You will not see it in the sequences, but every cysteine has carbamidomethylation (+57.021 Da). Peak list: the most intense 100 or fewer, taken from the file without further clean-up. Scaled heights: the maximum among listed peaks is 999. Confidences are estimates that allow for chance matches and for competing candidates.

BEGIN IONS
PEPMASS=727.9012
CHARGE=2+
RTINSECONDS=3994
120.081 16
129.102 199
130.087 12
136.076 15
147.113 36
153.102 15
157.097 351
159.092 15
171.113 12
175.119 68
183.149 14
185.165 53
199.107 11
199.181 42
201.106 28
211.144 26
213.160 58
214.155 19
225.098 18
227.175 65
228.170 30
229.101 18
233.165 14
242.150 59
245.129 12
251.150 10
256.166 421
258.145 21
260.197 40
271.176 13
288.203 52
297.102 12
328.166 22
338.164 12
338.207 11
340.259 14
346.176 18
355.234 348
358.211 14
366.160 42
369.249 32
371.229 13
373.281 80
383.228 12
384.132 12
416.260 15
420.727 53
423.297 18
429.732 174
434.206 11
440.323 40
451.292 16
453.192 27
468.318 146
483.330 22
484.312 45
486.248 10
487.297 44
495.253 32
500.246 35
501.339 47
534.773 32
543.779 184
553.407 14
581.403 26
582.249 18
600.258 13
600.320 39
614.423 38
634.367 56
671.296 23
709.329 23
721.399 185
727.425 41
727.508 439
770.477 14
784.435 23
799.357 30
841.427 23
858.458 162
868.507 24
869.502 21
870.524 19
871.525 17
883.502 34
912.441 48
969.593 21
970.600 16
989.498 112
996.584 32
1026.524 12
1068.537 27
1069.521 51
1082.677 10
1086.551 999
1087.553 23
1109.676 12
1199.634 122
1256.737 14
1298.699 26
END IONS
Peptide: [Carbamyl]-IVLPMHSFAQLR - 99%
Molecular formula: C66H107N19O16S; Error: +1.0 ppm; Intensity explained: 64%; Bond coverage: 11 of 11; Organism: Homo sapiens
Fragment annotation: imm F = 120.08; a1 = 129.10; b1 = 157.10; y1 = 175.12; int(LP-CO) = 183.15; int(VL-CO) = 185.17; int(PM-CO) = 201.11; int(LP) = 211.14; int(VL) = 213.16; int(QL-CO) = 214.16; int(HS) = 225.10; a2 = 228.17; int(PM) = 229.10; int(QL) = 242.15; b2 = 256.17; y2-NH3 = 271.18; y2 = 288.20; int(PMH) = 366.16; b3 = 369.25; y3 = 416.26; y7-H2O++ = 420.73; y7++ = 429.73; int(SFAQ) = 434.21; int(PMHS) = 453.19; y8-H2O++ = 486.25; y4 = 487.30; y8++ = 495.25; y9-H2O++ = 534.77; y9++ = 543.78; int(PMHSF) = 600.26; y10++ = 600.32; y5 = 634.37; int(PMHSFA) = 671.30; y6 = 721.40; y7-NH3 = 841.43; y7 = 858.46; y8 = 989.50; y9-H2O = 1068.54; y9-NH3 = 1069.52; y9 = 1086.55; y9 isotope = 1087.55; y10 = 1199.63; y11 = 1298.70

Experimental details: The sample analysed here came from Homo sapiens. Recorded for this sample: clinical group: histologically normal; time: adult; material: CD4+ T cells; extract: basic reversed-phase peptide fractionation; method: basic reversed-phase fractionation, LTQ Orbitrap Elite; fraction: 03. Cleavage enzyme: trypsin. The method of fragmentation was HCD.